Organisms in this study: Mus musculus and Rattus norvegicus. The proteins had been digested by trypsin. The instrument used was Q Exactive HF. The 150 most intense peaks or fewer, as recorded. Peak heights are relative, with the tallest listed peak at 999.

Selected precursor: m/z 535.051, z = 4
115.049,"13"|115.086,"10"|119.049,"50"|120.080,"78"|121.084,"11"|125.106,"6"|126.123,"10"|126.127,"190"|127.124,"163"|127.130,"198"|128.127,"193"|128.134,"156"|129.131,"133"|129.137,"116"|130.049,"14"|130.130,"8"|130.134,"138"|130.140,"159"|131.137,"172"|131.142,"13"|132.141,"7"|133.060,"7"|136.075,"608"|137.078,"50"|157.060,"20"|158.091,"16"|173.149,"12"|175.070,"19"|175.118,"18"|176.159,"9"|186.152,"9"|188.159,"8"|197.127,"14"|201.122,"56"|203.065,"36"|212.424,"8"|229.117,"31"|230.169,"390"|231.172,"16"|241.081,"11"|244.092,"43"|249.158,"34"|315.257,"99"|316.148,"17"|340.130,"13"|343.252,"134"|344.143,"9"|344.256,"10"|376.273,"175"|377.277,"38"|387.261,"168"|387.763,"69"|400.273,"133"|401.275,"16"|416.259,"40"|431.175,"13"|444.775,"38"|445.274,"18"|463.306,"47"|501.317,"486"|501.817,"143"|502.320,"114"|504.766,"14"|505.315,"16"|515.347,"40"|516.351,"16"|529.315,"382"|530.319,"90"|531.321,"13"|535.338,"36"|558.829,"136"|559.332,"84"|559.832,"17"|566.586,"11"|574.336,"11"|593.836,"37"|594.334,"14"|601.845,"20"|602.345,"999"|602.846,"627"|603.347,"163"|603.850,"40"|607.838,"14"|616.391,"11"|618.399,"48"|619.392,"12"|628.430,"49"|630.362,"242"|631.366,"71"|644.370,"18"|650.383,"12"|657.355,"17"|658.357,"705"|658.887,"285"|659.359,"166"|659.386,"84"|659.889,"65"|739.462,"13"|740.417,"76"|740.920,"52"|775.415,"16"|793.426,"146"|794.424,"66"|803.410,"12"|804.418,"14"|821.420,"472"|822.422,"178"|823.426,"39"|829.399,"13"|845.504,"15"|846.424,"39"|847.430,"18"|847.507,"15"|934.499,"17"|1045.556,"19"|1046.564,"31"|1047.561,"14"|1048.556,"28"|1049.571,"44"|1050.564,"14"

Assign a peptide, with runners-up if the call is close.
[+229.1629]-IGEEYISDLDQLRK[+229.1629] (high)

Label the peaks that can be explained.
| m/z | ion |
|---|---|
| 126.123 | tag reporter |
| 126.127 | tag reporter |
| 127.124 | tag reporter |
| 127.130 | tag reporter |
| 128.127 | tag reporter |
| 128.134 | tag reporter |
| 129.131 | tag reporter |
| 129.137 | tag reporter |
| 130.130 | tag reporter |
| 130.134 | tag reporter |
| 130.140 | tag reporter |
| 131.137 | tag reporter |
| 131.142 | tag reporter |
| 132.141 | tag reporter 13C |
| 136.075 | immonium Y |
| 137.078 | immonium Y 13C |
| 175.070 | internal-SD-CO |
| 201.122 | internal-IS |
| 203.065 | internal-SD |
| 229.117 | internal-DL |
| 230.169 | tag ion |
| 231.172 | tag ion 13C |
| 244.092 | internal-DQ |
| 315.257 | a1+ |
| 316.148 | internal-ISD |
| 343.252 | b1+ |
| 344.143 | internal-DLD |
| 344.256 | b1+ 13C |
| 376.273 | y1+ |
| 377.277 | y1+ 13C |
| 387.261 | y4++ |
| 387.763 | y4++ 13C |
| 400.273 | b2+ |
| 401.275 | b2+ 13C |
| 431.175 | internal-SDLD |
| 444.775 | y5++ |
| 445.274 | y5++ 13C |
| 501.317 | y6++ |
| 501.817 | y6++ 13C |
| 502.320 | y6++ 13C2 |
| 515.347 | y2-NH3+ |
| 516.351 | y2-NH3+ 13C |
| 529.315 | b3+ |
| 530.319 | b3+ 13C |
| 531.321 | b3+ 13C2 |
| 558.829 | y7++ |
| 559.332 | y7++ 13C |
| 559.832 | y7++ 13C2 |
| 593.836 | y8-NH3++ |
| 594.334 | y8-NH3++ 13C |
| 602.345 | y8++ |
| 602.846 | y8++ 13C |
| 603.347 | y8++ 13C2 |
| 603.850 | y8++ 13C3 |
| 628.430 | y3-NH3+ |
| 630.362 | a4+ |
| 631.366 | a4+ 13C |
| 658.357 | b4+ |
| 658.887 | y9++ |
| 659.359 | b4+ 13C |
| 659.386 | y9++ 13C |
| 659.889 | y9++ 13C2 |
| 740.417 | y10++ |
| 740.920 | y10++ 13C |
| 793.426 | a5+ |
| 794.424 | a5+ 13C |
| 803.410 | b5-H2O+ |
| 821.420 | b5+ |
| 822.422 | b5+ 13C |
| 823.426 | b5+ 13C2 |
| 934.499 | b6+ |